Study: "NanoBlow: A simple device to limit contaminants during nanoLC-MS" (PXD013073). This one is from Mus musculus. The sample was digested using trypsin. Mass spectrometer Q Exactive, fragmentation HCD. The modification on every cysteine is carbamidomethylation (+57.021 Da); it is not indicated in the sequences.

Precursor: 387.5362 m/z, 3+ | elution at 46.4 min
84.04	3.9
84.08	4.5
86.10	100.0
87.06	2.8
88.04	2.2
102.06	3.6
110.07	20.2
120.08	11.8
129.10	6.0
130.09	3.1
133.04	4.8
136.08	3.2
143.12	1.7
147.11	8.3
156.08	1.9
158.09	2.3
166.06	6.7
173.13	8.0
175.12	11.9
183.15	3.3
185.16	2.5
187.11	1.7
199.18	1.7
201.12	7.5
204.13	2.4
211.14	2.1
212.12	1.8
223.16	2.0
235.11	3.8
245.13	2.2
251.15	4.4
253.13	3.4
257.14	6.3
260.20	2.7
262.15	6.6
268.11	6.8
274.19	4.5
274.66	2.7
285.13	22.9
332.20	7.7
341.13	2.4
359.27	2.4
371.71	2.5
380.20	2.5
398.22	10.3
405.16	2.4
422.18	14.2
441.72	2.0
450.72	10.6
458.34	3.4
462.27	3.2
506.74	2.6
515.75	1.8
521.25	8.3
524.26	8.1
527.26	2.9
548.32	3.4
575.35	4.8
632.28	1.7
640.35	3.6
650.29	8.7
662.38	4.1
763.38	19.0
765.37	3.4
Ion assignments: y1 = 175.12; y2 = 262.15; y3 = 422.18; y4 = 521.25; y5 = 650.29; y6 = 763.38; y7(2+) = 450.72; y8(2+) = 524.26; b3 = 398.22; b5 = 640.35; y1-NH3 = 158.09; y2-NH3 = 245.13; y3-NH3 = 405.16; y5-H2O = 632.28; y7-H2O(2+) = 441.72; internal-HL-CO = 223.16; internal-HL = 251.15; internal-FH-CO = 257.14; internal-FH = 285.13; internal-FHLE = 527.26; imm(E-H2O) = 84.04; imm(L/I) = 86.10; imm(E) = 102.06; imm(H) = 110.07; imm(F) = 120.08; imm(C(cam)) = 133.04
Peptide call: IFHLEVCSR
Confidence: 99%
Calculated monoisotopic mass: 1159.5808 Da | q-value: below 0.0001 | Precursor neutral mass: 1159.587 Da | Order not fixed by the main ion series: none